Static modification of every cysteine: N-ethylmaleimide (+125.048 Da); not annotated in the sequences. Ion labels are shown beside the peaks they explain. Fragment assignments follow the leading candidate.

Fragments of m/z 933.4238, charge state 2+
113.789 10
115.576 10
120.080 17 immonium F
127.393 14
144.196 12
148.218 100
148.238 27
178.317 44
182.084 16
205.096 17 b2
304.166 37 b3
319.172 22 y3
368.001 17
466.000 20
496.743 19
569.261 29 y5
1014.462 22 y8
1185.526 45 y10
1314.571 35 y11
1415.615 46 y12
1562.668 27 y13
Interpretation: GFVFTENGW(diox)VQSYGSR
Estimated confidence: fairly high, 85%
Intensity explained: 51%
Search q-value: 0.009
Order taken from the database: G1-F2, N7-G8, W9-Q11, S12-Y13, G14-R16

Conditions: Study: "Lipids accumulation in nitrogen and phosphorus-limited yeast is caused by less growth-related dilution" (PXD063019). Organisms in this study: Yarrowia lipolytica and Rhodotorula toruloides. Experimental condition: strain: IFO0880; material: cells; method: label-free data-dependent acquisition, Orbitrap Fusion Lumos. Proteolysis was carried out with trypsin. The spectra were recorded with HCD fragmentation.